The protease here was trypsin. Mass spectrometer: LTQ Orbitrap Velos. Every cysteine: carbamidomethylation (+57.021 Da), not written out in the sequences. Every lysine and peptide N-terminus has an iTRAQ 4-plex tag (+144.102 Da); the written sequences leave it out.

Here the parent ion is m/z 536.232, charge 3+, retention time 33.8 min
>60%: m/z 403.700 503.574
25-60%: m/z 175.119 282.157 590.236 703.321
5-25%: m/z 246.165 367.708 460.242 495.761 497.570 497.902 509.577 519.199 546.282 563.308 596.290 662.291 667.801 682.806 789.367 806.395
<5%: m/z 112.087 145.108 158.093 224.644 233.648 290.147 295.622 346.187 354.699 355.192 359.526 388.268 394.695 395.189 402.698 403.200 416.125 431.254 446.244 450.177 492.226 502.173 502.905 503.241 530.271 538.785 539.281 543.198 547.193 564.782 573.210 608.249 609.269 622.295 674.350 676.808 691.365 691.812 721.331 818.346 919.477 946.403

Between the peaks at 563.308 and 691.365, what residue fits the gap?
The spacing of 128.057 matches glutamine (Q), whose residue mass is 128.059.

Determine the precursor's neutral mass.
1605.674 Da; that is (m/z − 1.00728) times 3.

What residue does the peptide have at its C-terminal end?
Arginine, i.e. R.

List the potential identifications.
FRDQDLAS(ph)CDR
Match confidence: 99%

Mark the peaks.
112.087 is Imm-R-17 | 145.108 is cleaved tag | 158.093 is y1-17 | 175.119 is y1 | 224.644 is b2^2 | 282.157 is b3^2 | 290.147 is y2 | 295.622 is y5-98^2 | 346.187 is b4^2 | 394.695 is b5-18^2 | 395.189 is b5-17^2 | 403.700 is b5^2 | 431.254 is b2-17 | 450.177 is y3 | 460.242 is b6^2 | 495.761 is b7^2 | 503.574 is precursor-98^3 | 519.199 is y4-98 | 530.271 is b8-98^2 | 546.282 is b3-17 | 563.308 is b3 | 590.236 is y5-98 | 609.269 is y10-98^2 | 667.801 is b10-98^2 | 691.365 is b4 | 703.321 is y6-98 | 789.367 is b5-17 | 806.395 is b5 | 818.346 is y7-98 | 919.477 is b6 | 946.403 is y8-98

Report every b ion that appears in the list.
b2, b3, b4, b5, b6 and b7.

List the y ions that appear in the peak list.
y1, y2 and y3.